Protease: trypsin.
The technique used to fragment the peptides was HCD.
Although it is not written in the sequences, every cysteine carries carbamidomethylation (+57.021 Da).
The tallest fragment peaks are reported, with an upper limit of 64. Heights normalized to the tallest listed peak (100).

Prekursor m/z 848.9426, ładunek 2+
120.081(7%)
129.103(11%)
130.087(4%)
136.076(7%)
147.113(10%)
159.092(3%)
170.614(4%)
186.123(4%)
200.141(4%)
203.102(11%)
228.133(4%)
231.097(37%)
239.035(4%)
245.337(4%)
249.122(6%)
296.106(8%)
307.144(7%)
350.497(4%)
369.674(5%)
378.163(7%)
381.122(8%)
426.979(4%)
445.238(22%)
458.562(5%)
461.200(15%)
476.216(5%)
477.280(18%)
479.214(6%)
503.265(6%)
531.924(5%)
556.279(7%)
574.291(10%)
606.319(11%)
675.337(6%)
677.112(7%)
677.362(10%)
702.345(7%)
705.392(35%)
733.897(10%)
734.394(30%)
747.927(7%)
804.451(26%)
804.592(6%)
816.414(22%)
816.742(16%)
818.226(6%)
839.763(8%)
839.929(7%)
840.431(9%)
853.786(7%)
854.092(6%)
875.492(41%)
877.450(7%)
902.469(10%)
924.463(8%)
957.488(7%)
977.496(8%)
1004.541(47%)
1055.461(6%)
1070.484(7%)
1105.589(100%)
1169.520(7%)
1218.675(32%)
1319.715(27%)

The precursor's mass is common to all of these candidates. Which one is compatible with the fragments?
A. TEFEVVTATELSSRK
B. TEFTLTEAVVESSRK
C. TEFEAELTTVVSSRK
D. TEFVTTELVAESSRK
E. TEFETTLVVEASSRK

Best fit: B

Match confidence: 99%
Annotated peaks:
y1 147.113
y4 477.280
y5 606.319
y6 705.392
y7 804.451
y8 875.492
y9 1004.541
y10 1105.589
y11 1218.675
y12 1319.715
y13(2+) 733.897
b2 231.097
b3 378.163
b4 479.214
y1-H2O 129.103
y1-NH3 130.087
b4-H2O 461.200
b5-H2O 574.291
b6-H2O 675.337
a2 203.102
parent-H2O(2+) 839.929
parent-NH3(2+) 840.431
int(FT) 249.122
immonium F 120.081